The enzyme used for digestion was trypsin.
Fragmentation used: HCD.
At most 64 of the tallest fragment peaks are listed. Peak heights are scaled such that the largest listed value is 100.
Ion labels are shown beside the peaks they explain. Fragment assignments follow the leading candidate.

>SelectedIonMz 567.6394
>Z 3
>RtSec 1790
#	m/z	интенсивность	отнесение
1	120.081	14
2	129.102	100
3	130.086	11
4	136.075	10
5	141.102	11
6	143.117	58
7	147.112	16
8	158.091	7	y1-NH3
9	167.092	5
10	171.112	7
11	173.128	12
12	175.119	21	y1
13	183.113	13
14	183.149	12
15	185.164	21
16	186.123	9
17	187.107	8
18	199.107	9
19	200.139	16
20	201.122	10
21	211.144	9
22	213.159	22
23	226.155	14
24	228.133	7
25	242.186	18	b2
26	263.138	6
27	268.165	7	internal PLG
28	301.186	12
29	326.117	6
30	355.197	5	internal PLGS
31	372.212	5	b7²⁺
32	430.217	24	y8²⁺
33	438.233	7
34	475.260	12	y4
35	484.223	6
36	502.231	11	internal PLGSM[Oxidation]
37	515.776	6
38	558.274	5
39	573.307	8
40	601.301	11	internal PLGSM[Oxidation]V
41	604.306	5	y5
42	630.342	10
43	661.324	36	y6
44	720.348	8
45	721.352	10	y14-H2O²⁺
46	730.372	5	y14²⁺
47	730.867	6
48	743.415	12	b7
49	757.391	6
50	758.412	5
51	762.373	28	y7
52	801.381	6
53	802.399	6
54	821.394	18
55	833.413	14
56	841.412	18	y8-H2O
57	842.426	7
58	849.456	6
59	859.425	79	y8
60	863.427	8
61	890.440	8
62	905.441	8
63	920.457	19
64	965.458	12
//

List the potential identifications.
IKPLGSM[Oxidation]VPTGETQAR (prob. 90%); alternatively IKP[Oxidation]LGSMVPTGETQAR (prob. 10%)

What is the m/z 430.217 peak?
m/z 430.217 represents y8²⁺, namely the last 8 residues (PTGETQAR), charge 2+.

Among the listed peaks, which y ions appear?
y1, y4, y5, y6, y7, y8 and y14.

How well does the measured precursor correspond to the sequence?
m/z (calc) = 567.6382; error = +2.2 ppm.

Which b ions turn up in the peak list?
b2 and b7.